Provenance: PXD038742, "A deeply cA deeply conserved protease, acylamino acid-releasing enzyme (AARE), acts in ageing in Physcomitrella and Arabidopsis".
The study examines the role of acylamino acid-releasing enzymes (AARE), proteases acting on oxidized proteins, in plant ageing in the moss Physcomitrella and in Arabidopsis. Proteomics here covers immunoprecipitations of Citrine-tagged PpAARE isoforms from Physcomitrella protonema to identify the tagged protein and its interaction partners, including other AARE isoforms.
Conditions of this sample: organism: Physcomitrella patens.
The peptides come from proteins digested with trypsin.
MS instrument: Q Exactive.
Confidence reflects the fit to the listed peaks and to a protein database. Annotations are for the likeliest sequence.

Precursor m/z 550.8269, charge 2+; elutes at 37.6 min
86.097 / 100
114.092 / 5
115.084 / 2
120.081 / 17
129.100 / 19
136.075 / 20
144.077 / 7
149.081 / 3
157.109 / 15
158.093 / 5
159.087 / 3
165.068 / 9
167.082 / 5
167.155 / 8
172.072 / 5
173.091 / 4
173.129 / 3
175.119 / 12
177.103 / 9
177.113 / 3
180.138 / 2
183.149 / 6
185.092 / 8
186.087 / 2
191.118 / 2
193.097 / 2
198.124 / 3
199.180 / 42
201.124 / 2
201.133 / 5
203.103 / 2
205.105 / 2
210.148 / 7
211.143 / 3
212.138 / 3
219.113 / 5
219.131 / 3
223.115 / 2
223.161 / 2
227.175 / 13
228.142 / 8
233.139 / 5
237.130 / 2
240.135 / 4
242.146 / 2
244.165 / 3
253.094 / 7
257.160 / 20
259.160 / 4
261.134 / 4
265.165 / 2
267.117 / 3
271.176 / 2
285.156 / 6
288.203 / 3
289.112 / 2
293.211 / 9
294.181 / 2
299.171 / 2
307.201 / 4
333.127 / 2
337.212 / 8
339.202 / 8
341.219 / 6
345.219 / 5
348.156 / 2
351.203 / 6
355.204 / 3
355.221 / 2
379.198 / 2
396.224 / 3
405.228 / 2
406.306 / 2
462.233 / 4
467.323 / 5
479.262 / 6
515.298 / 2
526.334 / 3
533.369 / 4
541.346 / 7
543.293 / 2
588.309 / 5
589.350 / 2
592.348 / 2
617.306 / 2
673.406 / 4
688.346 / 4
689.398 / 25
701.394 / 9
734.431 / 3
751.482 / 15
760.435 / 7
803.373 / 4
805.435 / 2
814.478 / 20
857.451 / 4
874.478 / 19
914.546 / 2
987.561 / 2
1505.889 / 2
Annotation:
| m/z | ion |
|---|---|
| 86.097 | imm(L/I) |
| 120.081 | imm(F) |
| 199.180 | a2 |
| 227.175 | b2 |
| 294.181 | y2 |
| 299.171 | internal-INA |
| 339.202 | internal-PLQ |
| 341.219 | b3 |
| 351.203 | y3 |
| 396.224 | internal-INAP |
| 462.233 | y4-NH3 |
| 479.262 | y4 |
| 543.293 | internal-PLQGF |
| 592.348 | y5 |
| 689.398 | y6 |
| 760.435 | y7 |
| 857.451 | y8-NH3 |
| 874.478 | y8 |
| 987.561 | y9 |
Assignment: IINAPLQGFK
Reliability: confident
Modified residues: none | Monoisotopic mass: 1099.6390 Da | Precursor error: +0.2 ppm | Cleavages seen: 8 of 9 | Protein: Uncharacterized protein (LOC112291799, A0A2K1JIX3)